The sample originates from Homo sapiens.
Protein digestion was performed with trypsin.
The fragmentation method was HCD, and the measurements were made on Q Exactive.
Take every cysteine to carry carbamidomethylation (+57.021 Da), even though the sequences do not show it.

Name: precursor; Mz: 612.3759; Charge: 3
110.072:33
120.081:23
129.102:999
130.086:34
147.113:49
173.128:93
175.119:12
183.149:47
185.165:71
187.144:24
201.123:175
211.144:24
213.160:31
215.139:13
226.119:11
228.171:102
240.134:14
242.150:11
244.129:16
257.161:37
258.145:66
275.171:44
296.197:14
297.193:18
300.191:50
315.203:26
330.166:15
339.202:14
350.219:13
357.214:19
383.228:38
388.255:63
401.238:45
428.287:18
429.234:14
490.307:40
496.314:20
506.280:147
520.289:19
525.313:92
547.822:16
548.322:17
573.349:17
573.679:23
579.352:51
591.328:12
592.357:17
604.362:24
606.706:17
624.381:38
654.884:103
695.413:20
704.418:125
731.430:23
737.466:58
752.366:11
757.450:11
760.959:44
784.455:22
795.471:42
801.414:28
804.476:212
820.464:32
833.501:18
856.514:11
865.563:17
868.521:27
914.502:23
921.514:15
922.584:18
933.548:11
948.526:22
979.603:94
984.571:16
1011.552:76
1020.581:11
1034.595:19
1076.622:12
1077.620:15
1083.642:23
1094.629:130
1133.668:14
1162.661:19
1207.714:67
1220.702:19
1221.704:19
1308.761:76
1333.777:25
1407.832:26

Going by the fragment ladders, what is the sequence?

Precursor neutral mass is 1834.106 Da (m/z 612.3759, charge state 3+).

y ladder (C-terminus first), start = water + proton (19.018):
y1 147.113: +128.095 = K
y2 275.171: +128.058 = Q
y3 388.255: +113.084 = L/I
y4 525.313: +137.058 = H
y5 624.381: +99.068 = V
y6 737.466: +113.085 = L/I
y7 865.563: +128.097 = K
y8 922.584: +57.021 = G
y9 979.603: +57.019 = G
y10 1094.629: +115.026 = D
y11 1207.714: +113.085 = L/I
y12 1308.761: +101.047 = T
y13 1407.832: +99.071 = V
Beyond the last y ion, up to the whole peptide (MH+): 427.28 = a stretch that the mass alone does not identify

b ladder (N-terminus first), start = proton (1.007):
b2 228.171: +227.164 = tentatively K + V, order unknown
b3 315.203: +87.032 = S
b4 428.287: +113.084 = L/I
b(n) 856.514: +428.227 = a stretch that the mass alone does not identify

Together the steps give [gap 227.164]SLVTLDGGKLVHLQK, with each open stretch written as its mass. Any L could be I.

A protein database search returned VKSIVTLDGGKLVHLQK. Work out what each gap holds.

Gap 227.164 -> VK (227.163)
Its calculated mass is 1834.104 Da, and the precursor gives 1834.106.

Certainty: very high, 99%
Peak identities:
ion	m/z
y1	147.113
y2	275.171
y3	388.255
y4	525.313
y5	624.381
y6	737.466
y7	865.563
y8	922.584
y9	979.603
y9 2+	490.307
y10	1094.629
y10 2+	547.822
y11	1207.714
y11 2+	604.362
y12	1308.761
y12 2+	654.884
y13	1407.832
y13 2+	704.418
y14 2+	760.959
y15 2+	804.476
y16 2+	868.521
y16 3+	579.352
b2	228.171
b3	315.203
b4	428.287
b8	856.514
y1-H2O	129.102
y1-NH3	130.086
y2-H2O	257.161
y2-NH3	258.145
y10-H2O	1076.622
y13-H2O 2+	695.413
y15-H2O 2+	795.471
b2-NH3	211.144
b3-H2O	297.193
int(SI-CO)	173.128
int(IV-CO)	185.165
int(TL-CO)	187.144
int(SI)	201.123
int(IV)	213.160
int(TL)	215.139
int(LQ)	242.150
int(SIV)	300.191
int(TLD)	330.166
int(LVH)	350.219
int(SIVT)	401.238
int(VTLD)	429.234
imm H	110.072
y10 2+ isotope	548.322
y10-H2O isotope	1077.620